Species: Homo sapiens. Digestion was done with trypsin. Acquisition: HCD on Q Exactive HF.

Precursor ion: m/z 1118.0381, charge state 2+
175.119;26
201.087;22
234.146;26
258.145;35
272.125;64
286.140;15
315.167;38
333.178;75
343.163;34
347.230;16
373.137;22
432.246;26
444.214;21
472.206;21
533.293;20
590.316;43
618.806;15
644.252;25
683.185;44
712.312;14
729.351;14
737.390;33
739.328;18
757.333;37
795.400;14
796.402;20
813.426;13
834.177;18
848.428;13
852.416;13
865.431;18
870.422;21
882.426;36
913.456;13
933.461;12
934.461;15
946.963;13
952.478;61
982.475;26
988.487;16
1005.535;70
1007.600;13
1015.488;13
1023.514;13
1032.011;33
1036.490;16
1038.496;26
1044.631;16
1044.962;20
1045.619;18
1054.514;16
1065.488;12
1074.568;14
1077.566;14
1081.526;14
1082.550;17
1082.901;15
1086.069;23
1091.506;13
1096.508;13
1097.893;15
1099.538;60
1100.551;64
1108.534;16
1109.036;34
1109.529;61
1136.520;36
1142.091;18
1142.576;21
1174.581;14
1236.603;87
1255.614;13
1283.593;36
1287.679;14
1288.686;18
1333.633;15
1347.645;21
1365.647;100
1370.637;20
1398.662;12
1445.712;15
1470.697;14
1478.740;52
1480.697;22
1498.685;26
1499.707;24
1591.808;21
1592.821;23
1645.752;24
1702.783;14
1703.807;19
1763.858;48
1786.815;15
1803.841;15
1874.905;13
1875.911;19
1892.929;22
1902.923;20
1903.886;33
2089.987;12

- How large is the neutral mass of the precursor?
  2234.062 Da, which is the difference m/z − 1.00728 multiplied by 2.

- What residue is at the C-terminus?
  Residue: lysine (K).

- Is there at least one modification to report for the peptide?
  Yes, the peptide bears carbamidomethylation on E19.

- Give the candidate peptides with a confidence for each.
  1. GDVAEGDLIEHFSQFGTVE(+57.02)K	0.90

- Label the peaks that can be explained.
  333.178 is y2, 432.246 is y3, 533.293 is y4, 590.316 is y5, 737.390 is y6, 865.431 is y7, 952.478 is y8, 1099.538 is y9, 1236.603 is y10, 618.806 is y10^2+, 1365.647 is y11, 1478.740 is y12, 1591.808 is y13, 796.402 is y13^2+, 1763.858 is y15, 882.426 is y15^2+, 1892.929 is y16, 946.963 is y16^2+, 982.475 is y17^2+, 1032.011 is y18^2+, 272.125 is b3, 343.163 is b4, 472.206 is b5, 644.252 is b7, 757.333 is b8, 870.422 is b9, 1136.520 is b11, 1283.593 is b12, 1370.637 is b13, 1498.685 is b14, 1645.752 is b15, 1702.783 is b16, 1803.841 is b17, 1902.923 is b18, 1044.962 is b19^2+, 315.167 is y2-H2O, 848.428 is y7-NH3, 934.461 is y8-H2O, 1081.526 is y9-H2O, 1347.645 is y11-H2O, 1874.905 is y16-H2O, 1875.911 is y16-NH3, 1023.514 is y18-NH3^2+, 739.328 is b8-H2O, 852.416 is b9-H2O, 1480.697 is b14-H2O, 1786.815 is b17-NH3, 1108.534 is a11, 1470.697 is a14, 1109.036 is precursor-H2O^2+, 1109.529 is precursor-NH3^2+, 201.087 is internal AE, 258.145 is internal GTV, 286.140 is internal VE(+57.02), 373.137 is internal AEGD, 1592.821 is y13 iso1

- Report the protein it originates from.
  Heterogeneous nuclear ribonucleoprotein A0 (HNRNPA0, Q13151), residues 107 to 126.